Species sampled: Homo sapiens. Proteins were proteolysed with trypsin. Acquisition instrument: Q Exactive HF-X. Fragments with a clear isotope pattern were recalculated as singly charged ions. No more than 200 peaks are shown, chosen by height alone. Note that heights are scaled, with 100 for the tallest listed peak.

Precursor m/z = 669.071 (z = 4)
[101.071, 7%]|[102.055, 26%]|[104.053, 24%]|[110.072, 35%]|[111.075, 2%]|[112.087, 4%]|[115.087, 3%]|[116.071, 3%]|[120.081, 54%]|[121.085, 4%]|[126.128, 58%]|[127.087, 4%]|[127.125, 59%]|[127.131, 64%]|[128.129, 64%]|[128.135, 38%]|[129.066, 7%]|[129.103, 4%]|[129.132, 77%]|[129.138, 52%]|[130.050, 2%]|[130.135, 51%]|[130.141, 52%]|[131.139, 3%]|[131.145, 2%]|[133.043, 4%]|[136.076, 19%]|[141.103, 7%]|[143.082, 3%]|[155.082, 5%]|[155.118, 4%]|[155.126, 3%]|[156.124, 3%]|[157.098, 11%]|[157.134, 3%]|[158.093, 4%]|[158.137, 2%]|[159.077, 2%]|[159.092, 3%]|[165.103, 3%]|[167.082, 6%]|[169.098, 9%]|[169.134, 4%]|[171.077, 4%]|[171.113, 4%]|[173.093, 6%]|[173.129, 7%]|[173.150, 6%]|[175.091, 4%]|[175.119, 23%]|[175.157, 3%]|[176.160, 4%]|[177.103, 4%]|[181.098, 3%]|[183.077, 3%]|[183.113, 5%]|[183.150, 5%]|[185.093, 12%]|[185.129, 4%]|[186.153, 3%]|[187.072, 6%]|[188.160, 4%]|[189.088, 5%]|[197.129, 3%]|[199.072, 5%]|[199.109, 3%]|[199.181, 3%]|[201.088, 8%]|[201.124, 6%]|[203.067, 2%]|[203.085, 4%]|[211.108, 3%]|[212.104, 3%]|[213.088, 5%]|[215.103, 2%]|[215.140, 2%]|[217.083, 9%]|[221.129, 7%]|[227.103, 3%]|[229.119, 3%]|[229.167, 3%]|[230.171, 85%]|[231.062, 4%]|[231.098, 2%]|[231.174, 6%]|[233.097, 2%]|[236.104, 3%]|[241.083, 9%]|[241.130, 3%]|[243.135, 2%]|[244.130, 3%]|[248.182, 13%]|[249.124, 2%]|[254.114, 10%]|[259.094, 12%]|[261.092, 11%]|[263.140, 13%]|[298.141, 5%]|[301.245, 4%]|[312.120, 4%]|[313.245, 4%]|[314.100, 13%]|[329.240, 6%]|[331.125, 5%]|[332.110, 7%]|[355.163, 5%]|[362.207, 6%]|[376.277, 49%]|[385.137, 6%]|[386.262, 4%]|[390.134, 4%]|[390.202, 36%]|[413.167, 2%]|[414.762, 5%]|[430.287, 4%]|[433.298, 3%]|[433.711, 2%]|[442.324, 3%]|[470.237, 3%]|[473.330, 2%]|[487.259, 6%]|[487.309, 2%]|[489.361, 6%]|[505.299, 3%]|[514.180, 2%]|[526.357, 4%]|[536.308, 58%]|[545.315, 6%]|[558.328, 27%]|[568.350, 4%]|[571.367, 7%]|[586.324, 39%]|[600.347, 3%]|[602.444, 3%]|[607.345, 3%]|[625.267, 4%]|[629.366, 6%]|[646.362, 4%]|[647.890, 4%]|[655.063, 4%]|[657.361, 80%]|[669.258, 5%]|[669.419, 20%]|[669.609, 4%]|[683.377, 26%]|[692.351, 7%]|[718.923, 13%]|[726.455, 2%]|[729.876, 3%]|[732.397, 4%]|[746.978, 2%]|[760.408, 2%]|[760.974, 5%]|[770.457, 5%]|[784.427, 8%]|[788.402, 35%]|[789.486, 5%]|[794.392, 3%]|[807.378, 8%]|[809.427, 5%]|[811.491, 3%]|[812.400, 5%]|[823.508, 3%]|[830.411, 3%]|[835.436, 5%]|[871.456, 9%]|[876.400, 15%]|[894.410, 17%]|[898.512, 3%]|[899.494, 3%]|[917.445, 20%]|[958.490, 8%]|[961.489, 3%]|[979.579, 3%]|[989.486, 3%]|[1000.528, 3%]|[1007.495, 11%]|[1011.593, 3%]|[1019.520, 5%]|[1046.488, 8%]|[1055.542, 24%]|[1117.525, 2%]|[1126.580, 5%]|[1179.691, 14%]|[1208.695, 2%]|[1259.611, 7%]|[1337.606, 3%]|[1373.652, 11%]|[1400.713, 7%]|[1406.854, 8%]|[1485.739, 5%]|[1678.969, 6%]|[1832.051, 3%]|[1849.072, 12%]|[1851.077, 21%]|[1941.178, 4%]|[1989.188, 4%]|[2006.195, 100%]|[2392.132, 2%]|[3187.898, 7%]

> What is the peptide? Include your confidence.
(tmt)-C(cam)PVAMEEADDTVAPSSTFC(cam)K(tmt)
Confidence: 99%

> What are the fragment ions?
102.06: imm E | 104.05: imm M | 120.08: imm F | 121.09: imm F iso1 | 126.13: tag reporter | 127.13: tag reporter | 127.13: tag reporter | 128.13: tag reporter | 128.14: tag reporter | 129.13: tag reporter | 129.14: tag reporter | 130.14: tag reporter | 130.14: tag reporter | 131.14: tag reporter | 131.15: tag reporter | 133.04: imm C(cam) | 230.17: cleaved tag | 231.17: cleaved tag iso1 | 314.10: int(DDT-H2O) | 332.11: int(DDT) | 362.21: a1 | 376.28: y1 | 390.13: int(MEE) | 390.20: b1 | 487.26: b2 | 536.31: y2 | 558.33: a3 | 586.32: b3 | 629.37: a4 | 657.36: b4 | 683.38: y3 | 760.41: a5 | 784.43: y4 | 788.40: b5 | 871.46: y5 | 917.45: b6 | 958.49: y6 | 1046.49: b7 | 1055.54: y7 | 1117.53: b8 | 1126.58: y8

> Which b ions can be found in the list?
b1, b2, b3, b4, b5, b6, b7 and b8.